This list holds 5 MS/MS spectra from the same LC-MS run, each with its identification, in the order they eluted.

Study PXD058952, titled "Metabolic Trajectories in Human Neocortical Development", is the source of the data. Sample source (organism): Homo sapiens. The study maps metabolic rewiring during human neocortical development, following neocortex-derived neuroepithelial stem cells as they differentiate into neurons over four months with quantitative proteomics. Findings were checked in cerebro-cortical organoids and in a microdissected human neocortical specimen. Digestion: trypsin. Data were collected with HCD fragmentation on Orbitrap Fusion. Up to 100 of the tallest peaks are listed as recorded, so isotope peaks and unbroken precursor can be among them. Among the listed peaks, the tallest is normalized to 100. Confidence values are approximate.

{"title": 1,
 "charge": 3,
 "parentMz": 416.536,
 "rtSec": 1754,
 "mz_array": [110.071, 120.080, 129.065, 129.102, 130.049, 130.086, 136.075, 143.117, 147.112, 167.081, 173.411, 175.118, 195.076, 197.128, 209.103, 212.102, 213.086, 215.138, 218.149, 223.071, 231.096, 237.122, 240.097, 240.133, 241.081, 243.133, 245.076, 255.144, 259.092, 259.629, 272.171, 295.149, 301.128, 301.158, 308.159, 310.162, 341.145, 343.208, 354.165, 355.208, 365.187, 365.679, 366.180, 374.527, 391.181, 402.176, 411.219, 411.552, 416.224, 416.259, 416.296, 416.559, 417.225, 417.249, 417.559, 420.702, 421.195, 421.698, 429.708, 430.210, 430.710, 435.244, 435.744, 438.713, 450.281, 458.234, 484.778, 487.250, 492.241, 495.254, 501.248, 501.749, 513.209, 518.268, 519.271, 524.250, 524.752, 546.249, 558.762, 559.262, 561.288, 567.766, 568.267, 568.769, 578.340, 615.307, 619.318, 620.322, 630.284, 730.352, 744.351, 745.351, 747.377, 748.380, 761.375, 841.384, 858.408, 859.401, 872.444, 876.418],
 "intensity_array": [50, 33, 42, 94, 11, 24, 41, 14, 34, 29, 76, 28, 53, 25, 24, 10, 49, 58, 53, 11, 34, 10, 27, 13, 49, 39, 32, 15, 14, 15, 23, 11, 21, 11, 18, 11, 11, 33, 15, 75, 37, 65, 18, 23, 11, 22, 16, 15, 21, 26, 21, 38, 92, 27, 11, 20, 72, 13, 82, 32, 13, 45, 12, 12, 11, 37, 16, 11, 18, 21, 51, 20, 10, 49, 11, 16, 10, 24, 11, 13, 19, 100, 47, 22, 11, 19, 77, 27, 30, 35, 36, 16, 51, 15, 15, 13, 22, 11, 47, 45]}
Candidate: EELEQTYHAK - 99%
Molecular formula: C54H82N14O20
Theoretical neutral mass: 1246.5830 Da
Matched intensity: 40%
Cleavages seen: 8 of 9
Fragment assignments: 110.071 -> H immonium, 129.102 -> y1-H2O, 130.086 -> y1-NH3, 136.075 -> Y immonium, 147.112 -> y1, 218.149 -> y2, 231.096 -> a2, 241.081 -> b2-H2O, 259.092 -> b2, 301.158 -> y5-H2O++, 310.162 -> y5++, 354.165 -> b3-H2O, 355.208 -> y3, 365.187 -> y6-H2O++, 365.679 -> y6-NH3++, 366.180 -> y6-NH3++ isotope, 402.176 -> int(TYH), 429.708 -> y7-H2O++, 430.210 -> y7-H2O++ isotope, 430.710 -> y7-H2O++ 2nd isotope, 438.713 -> y7++, 495.254 -> y8++, 501.248 -> y4-NH3, 518.268 -> y4, 519.271 -> y4 isotope, 619.318 -> y5, 620.322 -> y5 isotope, 730.352 -> y6-NH3, 747.377 -> y6, 748.380 -> y6 isotope, 858.408 -> y7-H2O, 876.418 -> y7

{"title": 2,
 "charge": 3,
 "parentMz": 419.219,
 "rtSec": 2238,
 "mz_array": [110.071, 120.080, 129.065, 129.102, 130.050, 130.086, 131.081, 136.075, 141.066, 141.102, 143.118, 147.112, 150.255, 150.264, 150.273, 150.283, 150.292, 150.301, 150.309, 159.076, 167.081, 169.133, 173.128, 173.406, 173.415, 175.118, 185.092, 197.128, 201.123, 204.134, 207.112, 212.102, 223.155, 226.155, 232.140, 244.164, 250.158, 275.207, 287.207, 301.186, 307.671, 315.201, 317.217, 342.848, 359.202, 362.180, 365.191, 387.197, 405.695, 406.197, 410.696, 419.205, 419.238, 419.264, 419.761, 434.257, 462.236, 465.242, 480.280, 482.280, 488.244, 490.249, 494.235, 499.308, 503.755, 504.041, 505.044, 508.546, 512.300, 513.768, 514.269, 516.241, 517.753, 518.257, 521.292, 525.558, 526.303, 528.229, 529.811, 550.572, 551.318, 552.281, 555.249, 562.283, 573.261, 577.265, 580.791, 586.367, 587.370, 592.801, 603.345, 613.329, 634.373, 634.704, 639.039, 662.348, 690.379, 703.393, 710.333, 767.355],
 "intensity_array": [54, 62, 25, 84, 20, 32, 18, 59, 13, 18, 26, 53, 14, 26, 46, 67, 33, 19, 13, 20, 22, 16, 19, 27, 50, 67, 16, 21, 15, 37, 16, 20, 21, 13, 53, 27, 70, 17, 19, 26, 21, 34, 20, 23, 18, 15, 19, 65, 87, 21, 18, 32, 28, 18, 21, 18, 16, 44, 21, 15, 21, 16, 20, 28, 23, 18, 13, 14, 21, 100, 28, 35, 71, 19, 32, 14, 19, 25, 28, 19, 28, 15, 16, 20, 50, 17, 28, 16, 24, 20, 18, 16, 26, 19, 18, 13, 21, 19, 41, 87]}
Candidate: ASAPSLDDPARR - 99%
Molecular formula: C51H86N18O19
Theoretical neutral mass: 1254.6317 Da
Matched intensity: 17%
Cleavages seen: 7 of 11
Fragment assignments: 131.081 -> a2, 141.066 -> b2-H2O, 159.076 -> b2, 175.118 -> y1, 212.102 -> b3-H2O, 250.158 -> y4++, 307.671 -> y5++, 342.848 -> y9+++, 465.242 -> y8++, 482.280 -> y4-NH3, 499.308 -> y4, 513.768 -> y9++, 514.269 -> y9++ isotope, 592.801 -> y11++

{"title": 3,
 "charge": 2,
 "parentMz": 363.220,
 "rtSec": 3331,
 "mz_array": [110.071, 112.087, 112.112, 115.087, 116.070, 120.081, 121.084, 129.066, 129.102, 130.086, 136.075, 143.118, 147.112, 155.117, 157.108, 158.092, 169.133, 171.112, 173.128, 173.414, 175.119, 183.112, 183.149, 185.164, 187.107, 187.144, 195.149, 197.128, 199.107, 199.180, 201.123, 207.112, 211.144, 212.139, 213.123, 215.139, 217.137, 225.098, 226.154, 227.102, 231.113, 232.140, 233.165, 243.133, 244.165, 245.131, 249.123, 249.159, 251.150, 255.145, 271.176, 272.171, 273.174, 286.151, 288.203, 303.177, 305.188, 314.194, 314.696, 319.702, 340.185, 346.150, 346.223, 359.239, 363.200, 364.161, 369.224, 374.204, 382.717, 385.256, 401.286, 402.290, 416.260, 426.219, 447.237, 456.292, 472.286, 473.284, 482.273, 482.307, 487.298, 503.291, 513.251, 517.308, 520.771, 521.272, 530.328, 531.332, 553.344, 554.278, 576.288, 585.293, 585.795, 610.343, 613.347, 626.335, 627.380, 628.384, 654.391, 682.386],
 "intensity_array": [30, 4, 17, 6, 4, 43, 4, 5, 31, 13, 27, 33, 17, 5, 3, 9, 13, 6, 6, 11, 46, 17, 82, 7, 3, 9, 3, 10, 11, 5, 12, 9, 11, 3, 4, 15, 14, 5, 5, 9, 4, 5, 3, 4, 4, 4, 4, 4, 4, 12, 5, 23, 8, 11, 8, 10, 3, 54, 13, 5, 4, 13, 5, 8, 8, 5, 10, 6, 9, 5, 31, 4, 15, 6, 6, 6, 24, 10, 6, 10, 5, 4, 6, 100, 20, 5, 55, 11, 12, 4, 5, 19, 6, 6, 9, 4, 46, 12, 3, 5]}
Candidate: ATALPPR - 90%
Molecular formula: C32H56N10O9
Theoretical neutral mass: 724.4232 Da
Matched intensity: 11%
Cleavages seen: 6 of 6
Fragment assignments: 112.087 -> R-NH3 immonium, 157.108 -> y1-H2O, 158.092 -> y1-NH3, 175.119 -> y1, 255.145 -> y2-NH3, 272.171 -> y2, 273.174 -> y2 isotope, 369.224 -> y3, 482.307 -> y4, 553.344 -> y5, 654.391 -> y6

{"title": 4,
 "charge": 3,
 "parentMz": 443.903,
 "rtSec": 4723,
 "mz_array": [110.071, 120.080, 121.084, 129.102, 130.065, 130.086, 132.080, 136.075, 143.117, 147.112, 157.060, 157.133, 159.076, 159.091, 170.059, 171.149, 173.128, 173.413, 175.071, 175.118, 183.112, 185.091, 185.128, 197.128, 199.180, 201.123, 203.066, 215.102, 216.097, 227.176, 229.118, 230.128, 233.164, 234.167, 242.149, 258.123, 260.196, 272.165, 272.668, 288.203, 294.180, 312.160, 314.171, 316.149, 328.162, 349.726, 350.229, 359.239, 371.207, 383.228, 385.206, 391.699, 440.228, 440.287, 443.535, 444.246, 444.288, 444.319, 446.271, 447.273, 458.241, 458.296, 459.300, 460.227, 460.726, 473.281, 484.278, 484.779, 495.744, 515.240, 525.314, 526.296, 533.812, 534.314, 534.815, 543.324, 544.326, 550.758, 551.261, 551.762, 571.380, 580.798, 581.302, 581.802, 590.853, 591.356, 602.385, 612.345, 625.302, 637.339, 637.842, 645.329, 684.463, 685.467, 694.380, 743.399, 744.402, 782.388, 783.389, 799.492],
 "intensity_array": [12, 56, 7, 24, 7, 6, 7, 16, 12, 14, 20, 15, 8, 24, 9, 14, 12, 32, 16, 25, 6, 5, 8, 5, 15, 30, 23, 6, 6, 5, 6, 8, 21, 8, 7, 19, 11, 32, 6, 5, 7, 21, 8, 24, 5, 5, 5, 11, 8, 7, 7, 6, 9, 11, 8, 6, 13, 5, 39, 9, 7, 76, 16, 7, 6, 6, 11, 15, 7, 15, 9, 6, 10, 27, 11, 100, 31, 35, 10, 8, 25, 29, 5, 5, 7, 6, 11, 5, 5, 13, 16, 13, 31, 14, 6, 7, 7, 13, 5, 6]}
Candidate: WALSQSNPSALR - 99%
Molecular formula: C58H92N18O18
Theoretical neutral mass: 1328.6837 Da
Matched intensity: 25%
Cleavages seen: 9 of 11
Fragment assignments: 159.091 -> W immonium, 175.118 -> y1, 230.128 -> a2, 258.123 -> b2, 272.165 -> y5++, 272.668 -> y5++ isotope, 288.203 -> y2, 359.239 -> y3, 371.207 -> b3, 440.228 -> b4-H2O, 446.271 -> y4, 447.273 -> y4 isotope, 458.241 -> b4, 525.314 -> y5-H2O, 526.296 -> y5-NH3, 543.324 -> y5, 544.326 -> y5 isotope, 744.402 -> y7

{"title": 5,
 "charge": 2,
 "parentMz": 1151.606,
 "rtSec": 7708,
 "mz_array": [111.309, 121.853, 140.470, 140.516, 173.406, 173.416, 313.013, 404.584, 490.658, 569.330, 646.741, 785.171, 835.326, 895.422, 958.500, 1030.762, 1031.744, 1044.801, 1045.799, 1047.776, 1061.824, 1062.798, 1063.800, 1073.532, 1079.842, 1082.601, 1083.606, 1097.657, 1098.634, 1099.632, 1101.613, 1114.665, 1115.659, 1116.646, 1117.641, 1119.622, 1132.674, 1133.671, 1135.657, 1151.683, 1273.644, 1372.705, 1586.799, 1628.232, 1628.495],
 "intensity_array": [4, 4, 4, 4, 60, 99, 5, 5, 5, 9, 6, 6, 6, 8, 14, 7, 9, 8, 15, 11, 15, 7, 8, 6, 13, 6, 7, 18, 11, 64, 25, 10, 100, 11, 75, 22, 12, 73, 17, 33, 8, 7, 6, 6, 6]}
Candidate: DIALGVFDVVVTDPSC[Carbamidomethyl]PASVLK - 90%
Molecular formula: C103H168N24O33S
Theoretical neutral mass: 2301.1926 Da
Matched intensity: 6%
Cleavages seen: 6 of 21
Fragment assignments: 569.330 -> b6, 958.500 -> y9, 1073.532 -> y10, 1273.644 -> y12, 1372.705 -> y13, 1586.799 -> y15